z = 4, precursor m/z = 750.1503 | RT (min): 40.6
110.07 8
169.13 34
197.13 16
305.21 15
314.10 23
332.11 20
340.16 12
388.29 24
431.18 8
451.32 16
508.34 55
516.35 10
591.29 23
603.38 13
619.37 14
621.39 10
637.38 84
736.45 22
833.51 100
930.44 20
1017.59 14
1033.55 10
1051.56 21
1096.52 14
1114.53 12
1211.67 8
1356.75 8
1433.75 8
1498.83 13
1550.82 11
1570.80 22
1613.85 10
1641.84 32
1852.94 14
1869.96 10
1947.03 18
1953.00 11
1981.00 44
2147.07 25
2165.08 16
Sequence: DSEVSTK[TMTpro]PEGVHAPNQPSPVEGK[TMTpro]
ID confidence: near certain
Modifications: a TMTpro tag on K7 and a TMTpro tag on K23; Theoretical neutral mass: 2996.5700 Da; Share of listed intensity explained: 86%; Backbone bonds with an ion: 13 of 22; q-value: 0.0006; Species: Rattus norvegicus; Residues the ladder does not order: D1-E3, S5-K7, P8-V11, P14-N15, P17-S18
Annotation:
110.07 8 immonium H
169.13 34 internal PV-CO
197.13 16 internal PV
305.21 15 intact tag
314.10 23 b3-H2O
332.11 20 b3
340.16 12 internal PNQ
388.29 24 none
431.18 8 b4
451.32 16 y1
508.34 55 y2
516.35 10 none
591.29 23 internal PEGVHA
603.38 13 internal STK[TMTpro]-H2O
619.37 14 y3-H2O
621.39 10 internal STK[TMTpro]
637.38 84 y3
736.45 22 y4
833.51 100 y5
930.44 20 none
1017.59 14 y7
1033.55 10 b7-H2O
1051.56 21 b7
1096.52 14 none
1114.53 12 none
1211.67 8 none
1356.75 8 y10
1433.75 8 b11
1498.83 13 none
1550.82 11 none
1570.80 22 b12
1613.85 10 a13
1641.84 32 b13
1852.94 14 b15
1869.96 10 none
1947.03 18 y16
1953.00 11 a16
1981.00 44 b16
2147.07 25 b18-H2O
2165.08 16 b18

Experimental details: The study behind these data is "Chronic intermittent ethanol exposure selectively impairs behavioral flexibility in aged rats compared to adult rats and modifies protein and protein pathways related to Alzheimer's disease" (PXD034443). The sample under study is from Rattus norvegicus. Recorded for this sample: material: hippocampus; time: young adult (8 weeks old at start); tmt mix: ethanol gavage and water gavage rats; fraction: 13. Digested with trypsin. Instrument of acquisition: Q Exactive HF.